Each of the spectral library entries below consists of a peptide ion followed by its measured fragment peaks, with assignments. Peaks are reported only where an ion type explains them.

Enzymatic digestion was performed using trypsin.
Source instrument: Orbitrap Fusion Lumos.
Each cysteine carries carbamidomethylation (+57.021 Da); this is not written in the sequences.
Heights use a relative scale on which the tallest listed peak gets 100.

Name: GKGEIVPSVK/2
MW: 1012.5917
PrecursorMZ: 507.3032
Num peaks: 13
129.10 100 y1-H2O
130.09 14 y1-NH3
147.11 29 y1
169.10 11 b2-NH3
186.12 25 b2
246.18 12 y2
300.16 15 internal GEI
430.27 86 y4
478.79 10 y9++
529.33 15 y5
584.34 18 b6
642.41 11 y6
828.48 81 y8
Assignment confidence: very strong